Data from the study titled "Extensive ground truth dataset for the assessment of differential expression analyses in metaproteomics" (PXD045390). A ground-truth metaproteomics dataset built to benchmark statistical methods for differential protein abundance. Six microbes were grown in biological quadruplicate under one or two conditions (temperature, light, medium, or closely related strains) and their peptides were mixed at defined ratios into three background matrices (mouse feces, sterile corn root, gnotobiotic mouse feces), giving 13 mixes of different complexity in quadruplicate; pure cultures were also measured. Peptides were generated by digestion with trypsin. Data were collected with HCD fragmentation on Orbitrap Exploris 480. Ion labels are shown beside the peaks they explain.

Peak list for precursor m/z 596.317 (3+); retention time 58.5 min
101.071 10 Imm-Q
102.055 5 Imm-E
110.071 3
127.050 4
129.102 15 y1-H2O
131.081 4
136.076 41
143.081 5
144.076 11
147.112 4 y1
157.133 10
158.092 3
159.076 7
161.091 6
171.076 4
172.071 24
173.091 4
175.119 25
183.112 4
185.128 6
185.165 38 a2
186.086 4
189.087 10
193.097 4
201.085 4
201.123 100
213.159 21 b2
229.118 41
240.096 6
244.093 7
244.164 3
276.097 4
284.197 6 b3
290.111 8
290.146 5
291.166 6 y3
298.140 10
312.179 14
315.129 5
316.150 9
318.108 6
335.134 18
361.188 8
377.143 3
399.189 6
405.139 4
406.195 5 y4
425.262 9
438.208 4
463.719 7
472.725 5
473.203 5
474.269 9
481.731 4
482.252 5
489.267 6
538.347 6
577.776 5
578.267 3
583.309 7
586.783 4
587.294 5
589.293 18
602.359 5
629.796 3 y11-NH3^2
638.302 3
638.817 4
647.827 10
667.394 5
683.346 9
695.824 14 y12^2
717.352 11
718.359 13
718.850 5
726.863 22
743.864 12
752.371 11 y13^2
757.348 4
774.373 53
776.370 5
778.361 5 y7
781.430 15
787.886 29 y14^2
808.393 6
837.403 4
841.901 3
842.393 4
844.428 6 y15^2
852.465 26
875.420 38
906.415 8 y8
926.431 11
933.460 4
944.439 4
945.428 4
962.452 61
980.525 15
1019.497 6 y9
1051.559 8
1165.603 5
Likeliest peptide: VLAIDQQIQEKDDGSK (confidence 0.90)
PTMs: none; Formula: C75H127N21O29; Explained intensity: 17%; Cleavages seen: 10 of 15; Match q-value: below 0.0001; Residues whose order the peaks leave open: D5-Q7, E10-D12, G14-S15
Apparently also in the isolation window: NGYSAENAQANELLHR (3+, m/z 596.29): 172.071 (b2), 175.119 (y1), 312.179 (y2), 335.134 (b3), 425.262 (y3), 538.347 (y4), 781.430 (y6), 852.465 (y7), 980.525 (y8), 1051.559 (y9), 1165.603 (y10)